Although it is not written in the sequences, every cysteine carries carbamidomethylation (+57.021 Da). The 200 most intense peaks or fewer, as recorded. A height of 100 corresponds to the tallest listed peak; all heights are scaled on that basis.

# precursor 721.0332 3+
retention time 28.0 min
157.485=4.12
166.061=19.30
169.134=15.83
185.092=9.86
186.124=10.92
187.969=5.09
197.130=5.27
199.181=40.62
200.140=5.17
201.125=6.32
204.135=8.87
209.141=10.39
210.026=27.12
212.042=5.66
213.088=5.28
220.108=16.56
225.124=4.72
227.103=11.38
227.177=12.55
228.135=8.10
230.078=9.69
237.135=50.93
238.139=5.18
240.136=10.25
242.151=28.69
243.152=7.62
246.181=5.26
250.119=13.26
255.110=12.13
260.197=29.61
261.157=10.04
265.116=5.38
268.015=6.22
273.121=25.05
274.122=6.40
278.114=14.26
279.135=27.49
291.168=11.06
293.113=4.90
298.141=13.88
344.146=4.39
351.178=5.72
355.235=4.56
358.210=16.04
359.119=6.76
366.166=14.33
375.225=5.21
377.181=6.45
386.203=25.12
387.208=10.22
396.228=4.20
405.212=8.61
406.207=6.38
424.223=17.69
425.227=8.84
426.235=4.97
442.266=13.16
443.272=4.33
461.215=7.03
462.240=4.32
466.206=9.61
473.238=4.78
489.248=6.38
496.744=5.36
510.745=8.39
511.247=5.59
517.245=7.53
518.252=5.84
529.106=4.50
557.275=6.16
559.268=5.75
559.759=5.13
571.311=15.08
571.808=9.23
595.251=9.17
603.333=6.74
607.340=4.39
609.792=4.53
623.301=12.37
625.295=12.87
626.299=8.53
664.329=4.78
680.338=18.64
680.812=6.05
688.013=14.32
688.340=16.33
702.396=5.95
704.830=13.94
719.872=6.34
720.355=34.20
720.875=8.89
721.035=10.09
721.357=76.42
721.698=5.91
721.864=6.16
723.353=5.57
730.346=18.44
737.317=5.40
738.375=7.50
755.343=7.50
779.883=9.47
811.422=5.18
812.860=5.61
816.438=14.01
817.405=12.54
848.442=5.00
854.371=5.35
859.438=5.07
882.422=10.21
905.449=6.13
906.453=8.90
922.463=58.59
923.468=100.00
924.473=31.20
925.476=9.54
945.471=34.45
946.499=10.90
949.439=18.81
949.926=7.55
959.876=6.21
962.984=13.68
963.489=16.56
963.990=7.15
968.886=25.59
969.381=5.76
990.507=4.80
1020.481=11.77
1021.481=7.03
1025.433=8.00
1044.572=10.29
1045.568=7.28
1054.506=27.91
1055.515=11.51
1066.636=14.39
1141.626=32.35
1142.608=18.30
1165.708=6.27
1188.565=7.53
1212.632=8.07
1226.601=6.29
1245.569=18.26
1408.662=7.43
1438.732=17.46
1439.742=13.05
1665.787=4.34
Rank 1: VHNDEKPEAPVENVVEDLK [99%]
Theoretical neutral mass: 2160.0699 Da | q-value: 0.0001 | Observed mass: 2160.078 Da | Residues whose order the peaks leave open: P7-E8, V11-E12, V15-E16, L18-K19
Peak assignments: 260.197 -> y2 +LK, 375.225 -> y3 +D, 603.333 -> y5 +VE, 702.396 -> y6 +V, 816.438 -> y7 +N, 1044.572 -> y9 +VE, 1141.626 -> y10 +P, 571.311 -> y10++, 1212.632 -> y11 +A, 1438.732 -> y13 +PE, 848.442 -> y15++ +EK, 962.984 -> y17++ +ND, 688.013 -> y18+++ +H, 237.135 -> b2 +VH, 351.178 -> b3 +N, 466.206 -> b4 +D, 595.251 -> b5 +E, 723.353 -> b6 +K, 949.439 -> b8 +PE, 1020.481 -> b9 +A, 510.745 -> b9++, 559.268 -> b10++ +P, 730.346 -> b13++ +VEN, 779.883 -> b14++ +V, 664.329 -> b12-H2O++, 209.141 -> a2, 721.035 -> precursor+++, 298.141 -> internal-PEA, 344.146 -> internal-VED, 359.119 -> internal-NDE, 426.235 -> internal-KPEA, 623.301 -> internal-PEAPVE, 238.139 -> b2 iso1, 511.247 -> b9++ iso1, 571.808 -> y10++ iso1, 963.489 -> y17++ iso1, 963.990 -> y17++ iso2, 1021.481 -> b9 iso1, 1045.568 -> y9 iso1, 1439.742 -> y13 iso1
Another precursor seems to contribute: GTNLMPSIGYGSNK/2 at m/z 719.86, with 261.157 -> y2, 273.121 -> b3, 386.203 -> b4, 405.212 -> y4, 517.245 -> b5, 625.295 -> y6, 922.463 -> y9

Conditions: Protease used: trypsin. Precursor fragmentation: HCD.